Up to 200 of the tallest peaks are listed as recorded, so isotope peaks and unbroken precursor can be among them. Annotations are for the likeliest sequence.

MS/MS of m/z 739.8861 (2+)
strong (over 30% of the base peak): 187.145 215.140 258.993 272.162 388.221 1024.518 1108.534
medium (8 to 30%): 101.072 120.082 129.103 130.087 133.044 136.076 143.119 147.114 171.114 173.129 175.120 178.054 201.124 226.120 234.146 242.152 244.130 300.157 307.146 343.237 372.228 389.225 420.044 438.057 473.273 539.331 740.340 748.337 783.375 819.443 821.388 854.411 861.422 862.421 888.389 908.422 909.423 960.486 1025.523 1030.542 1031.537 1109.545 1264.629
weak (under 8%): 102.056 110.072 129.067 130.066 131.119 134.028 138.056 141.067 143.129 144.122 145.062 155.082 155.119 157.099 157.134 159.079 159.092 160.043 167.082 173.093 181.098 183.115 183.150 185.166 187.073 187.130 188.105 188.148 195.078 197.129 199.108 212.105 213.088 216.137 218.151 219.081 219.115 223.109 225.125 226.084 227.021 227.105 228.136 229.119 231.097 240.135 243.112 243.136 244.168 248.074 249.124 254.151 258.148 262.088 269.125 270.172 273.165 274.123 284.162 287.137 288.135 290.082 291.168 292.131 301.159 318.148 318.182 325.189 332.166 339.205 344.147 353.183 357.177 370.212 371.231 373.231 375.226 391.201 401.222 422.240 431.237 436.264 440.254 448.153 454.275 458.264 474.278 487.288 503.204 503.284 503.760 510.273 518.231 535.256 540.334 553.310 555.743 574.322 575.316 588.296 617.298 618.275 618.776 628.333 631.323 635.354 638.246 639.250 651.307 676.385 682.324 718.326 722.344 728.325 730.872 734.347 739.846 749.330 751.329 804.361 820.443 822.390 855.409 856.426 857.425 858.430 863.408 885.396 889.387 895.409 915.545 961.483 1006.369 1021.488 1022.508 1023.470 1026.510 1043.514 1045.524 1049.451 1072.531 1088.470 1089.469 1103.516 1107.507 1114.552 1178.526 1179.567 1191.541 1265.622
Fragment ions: 388.221 [y4] | 187.145 [a2] | 272.162 [b3] | 215.140 [b2] | 1108.534 [y11] | 129.103 [y1-H2O] | 908.422 [y9] | 226.120 [internal GVS-H2O] | 1109.545 [y11 isotope] | 147.114 [y1] | 389.225 [y4 isotope] | 343.237 [a4] | 909.423 [y9 isotope] | 244.130 [internal GVS] | 130.087 [y1-NH3] | 821.388 [y8] | 1264.629 [y13] | 133.044 [C(cam) immonium] | 234.146 [y2] | 197.129 [b2-H2O] | 370.212 [y4-H2O] | 371.231 [b4] | 487.288 [y5] | 1265.622 [y13 isotope] | 822.390 [y8 isotope] | 216.137 [y2-H2O] | 254.151 [b3-H2O] | 734.347 [y7] | 291.168 [y3] | 188.148 [a2 isotope] | 440.254 [b5-H2O] | 574.322 [y6] | 273.165 [b3 isotope] | 804.361 [y8-NH3] | 730.872 [precursor-H2O++] | 458.264 [b5] | 244.168 [a3] | 284.162 [internal SVP]
Peptide call: TLGVSLSSC(+57.02)SVPGSK - 99%
Chemical formula: C61H107N17O23S
Calculated monoisotopic mass: 1477.7446 Da
Precursor mass error: +8.8 ppm
Intensity explained: 37%
Bonds covered: 13 of 14
Source protein: Triokinase/FMN cyclase (TKFC, Q3LXA3)
Protein's organism: Homo sapiens
Measured neutral mass: 1477.758 Da

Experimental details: The biological material was derived from Homo sapiens. Proteomic profiling of purified human hepatocytes and the HepG2 hepatoma cell line. Runs appear to include lysate (L) and trypsin-digest (T) preparations across several sample batches. Recorded for this sample: method: Q Exactive, LC-MS/MS. Fragmentation method: HCD.